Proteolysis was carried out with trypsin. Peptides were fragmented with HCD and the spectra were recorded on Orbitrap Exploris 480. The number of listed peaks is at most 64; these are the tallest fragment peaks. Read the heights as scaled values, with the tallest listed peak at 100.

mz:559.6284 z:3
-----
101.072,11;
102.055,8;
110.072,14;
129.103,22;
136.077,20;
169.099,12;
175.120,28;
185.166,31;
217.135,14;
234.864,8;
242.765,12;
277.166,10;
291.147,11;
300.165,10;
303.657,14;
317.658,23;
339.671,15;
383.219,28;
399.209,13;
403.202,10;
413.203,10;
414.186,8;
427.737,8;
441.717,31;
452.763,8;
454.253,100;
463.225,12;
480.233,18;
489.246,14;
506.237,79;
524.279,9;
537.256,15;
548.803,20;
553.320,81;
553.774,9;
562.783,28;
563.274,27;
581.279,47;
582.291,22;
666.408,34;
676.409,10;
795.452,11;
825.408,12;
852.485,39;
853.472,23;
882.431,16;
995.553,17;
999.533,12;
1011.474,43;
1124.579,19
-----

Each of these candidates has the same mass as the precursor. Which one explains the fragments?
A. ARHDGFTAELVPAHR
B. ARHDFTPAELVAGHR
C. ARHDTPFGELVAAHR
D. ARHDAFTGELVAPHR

C, namely ARHDTPFGELVAAHR. Counting the matched b and y ions gives 4 for A, 5 for B, 21 for C and 2 for D.

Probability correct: 99%
Labelled peaks:
y1 175.120
y3 383.219
y4 454.253
y5 553.320
y5++ 277.166
y6 666.408
y7 795.452
y8 852.485
y9 999.533
y10++ 548.803
b4 480.233
b5 581.279
b5++ 291.147
b6++ 339.671
b7 825.408
b7++ 413.203
b8 882.431
b8++ 441.717
b9 1011.474
b9++ 506.237
b10++ 562.783
b5-H2O 563.274
b10-H2O++ 553.774
internal TPFG 403.202
Imm-E 102.055
Imm-H 110.072